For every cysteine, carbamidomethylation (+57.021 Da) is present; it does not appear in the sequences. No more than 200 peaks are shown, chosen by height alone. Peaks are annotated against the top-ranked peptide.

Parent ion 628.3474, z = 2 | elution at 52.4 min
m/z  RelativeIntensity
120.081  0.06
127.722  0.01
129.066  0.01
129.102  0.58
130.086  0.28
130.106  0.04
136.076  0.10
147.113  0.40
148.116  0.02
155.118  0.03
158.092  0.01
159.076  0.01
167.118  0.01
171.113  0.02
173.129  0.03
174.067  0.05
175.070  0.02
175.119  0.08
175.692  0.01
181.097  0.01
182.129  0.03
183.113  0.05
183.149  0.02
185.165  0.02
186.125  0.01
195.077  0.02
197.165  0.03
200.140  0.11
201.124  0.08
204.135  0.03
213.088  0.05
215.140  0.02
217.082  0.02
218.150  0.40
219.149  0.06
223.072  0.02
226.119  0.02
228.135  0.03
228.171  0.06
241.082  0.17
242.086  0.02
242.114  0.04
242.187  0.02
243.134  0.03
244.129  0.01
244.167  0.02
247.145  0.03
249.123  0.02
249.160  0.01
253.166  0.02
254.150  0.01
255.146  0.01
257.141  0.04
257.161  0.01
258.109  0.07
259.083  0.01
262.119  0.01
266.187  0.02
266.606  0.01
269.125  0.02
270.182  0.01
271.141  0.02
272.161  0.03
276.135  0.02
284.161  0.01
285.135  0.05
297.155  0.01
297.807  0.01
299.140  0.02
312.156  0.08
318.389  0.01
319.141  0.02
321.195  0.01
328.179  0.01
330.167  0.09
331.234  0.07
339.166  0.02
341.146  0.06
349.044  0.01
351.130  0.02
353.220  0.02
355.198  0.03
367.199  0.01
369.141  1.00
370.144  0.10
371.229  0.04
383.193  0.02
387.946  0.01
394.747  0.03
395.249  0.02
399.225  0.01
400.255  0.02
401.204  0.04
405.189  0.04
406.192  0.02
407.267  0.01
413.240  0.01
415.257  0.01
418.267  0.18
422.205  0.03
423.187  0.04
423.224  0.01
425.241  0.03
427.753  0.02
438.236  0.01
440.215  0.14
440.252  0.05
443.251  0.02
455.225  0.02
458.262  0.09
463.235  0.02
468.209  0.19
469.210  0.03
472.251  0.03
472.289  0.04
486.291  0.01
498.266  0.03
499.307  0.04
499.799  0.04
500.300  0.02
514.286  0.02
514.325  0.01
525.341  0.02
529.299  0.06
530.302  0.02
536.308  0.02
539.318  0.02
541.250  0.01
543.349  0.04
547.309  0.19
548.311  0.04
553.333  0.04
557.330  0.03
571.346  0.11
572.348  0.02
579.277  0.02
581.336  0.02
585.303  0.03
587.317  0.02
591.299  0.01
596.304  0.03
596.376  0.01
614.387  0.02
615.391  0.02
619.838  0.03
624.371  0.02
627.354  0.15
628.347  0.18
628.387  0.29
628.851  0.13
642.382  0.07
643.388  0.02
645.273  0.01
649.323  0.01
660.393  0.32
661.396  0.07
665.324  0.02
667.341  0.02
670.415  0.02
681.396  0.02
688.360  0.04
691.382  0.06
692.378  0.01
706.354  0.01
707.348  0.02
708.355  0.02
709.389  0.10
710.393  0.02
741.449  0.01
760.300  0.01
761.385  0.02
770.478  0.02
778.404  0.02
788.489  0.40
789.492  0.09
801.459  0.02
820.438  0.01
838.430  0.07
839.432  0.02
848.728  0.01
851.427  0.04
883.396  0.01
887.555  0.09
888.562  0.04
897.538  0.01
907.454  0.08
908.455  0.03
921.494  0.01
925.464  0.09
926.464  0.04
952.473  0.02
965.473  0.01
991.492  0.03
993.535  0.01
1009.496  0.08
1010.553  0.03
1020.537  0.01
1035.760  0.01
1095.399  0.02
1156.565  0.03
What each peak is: 129.102 y1-H2O, 130.086 y1-NH3, 130.106 y1-H2O+i, 147.113 y1, 148.116 y1+i, 200.140 y2-H2O, 201.124 y2-NH3, 213.088 a2, 215.140 internal IE-CO, 217.082 internal ES, 218.150 y2, 223.072 b2-H2O, 228.135 internal QV, 228.171 internal VK, 241.082 b2, 242.086 b2+i, 242.187 internal KI, 243.134 internal IE, 254.150 internal SLA-H2O, 258.109 internal EQ, 272.161 internal SLA, 312.156 internal IES-H2O, 330.167 internal IES, 331.234 y3, 341.146 a3, 351.130 b3-H2O, 353.220 internal KIE-H2O, 355.198 b6^2, 369.141 b3, 370.144 b3+i, 371.229 internal KIE, 394.747 y7^2, 395.249 y7^2+i, 400.255 y4-H2O, 401.204 internal ESLA, 418.267 y4, 440.215 a4, 443.251 internal IESL, 458.262 internal KIES, 463.235 b8^2, 468.209 b4, 469.210 b4+i, 499.307 y9-H2O^2, 499.799 y9-NH3^2, 500.300 y9-NH3^2+i, 529.299 y5-H2O, 530.302 y5-H2O+i, 547.309 y5, 548.311 y5+i, 579.277 b5-NH3, 596.304 b5, 619.838 prec-NH3^2, 628.347 prec^2, 628.851 prec^2+i, 642.382 y6-H2O, 643.388 y6-H2O+i, 660.393 y6, 661.396 y6+i, 681.396 a6, 691.382 b6-H2O, 709.389 b6, 710.393 b6+i, 770.478 y7-H2O, 788.489 y7, 789.492 y7+i, 838.430 b7, 839.432 b7+i, 887.555 y8, 888.562 y8+i, 907.454 b8-H2O, 908.455 b8-H2O+i, 925.464 b8, 926.464 b8+i, 1020.537 b9-H2O
Call: [Gln->pyro-Glu]-QEQVKIESLAK
Reliability: confident, 99%
Lower-ranked matches: nothing close
PTMs: cyclisation to pyroglutamate on the N-terminus | Precursor mass error: -1.4 ppm | Bond coverage: 9 of 10 | Protein match: MICOS complex subunit MIC60 (IMMT, Q16891) | Precursor neutral mass: 1254.680 Da | Residues the ladder does not order: Q1-E2

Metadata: Sampled organism(s): Homo sapiens. Experimental condition: clinical group: histologically normal; time: fetal; material: liver; extract: basic reversed-phase peptide fractionation; method: basic reversed-phase fractionation, LTQ Orbitrap Elite; fraction: 22. The protease here was trypsin. Fragmented using HCD.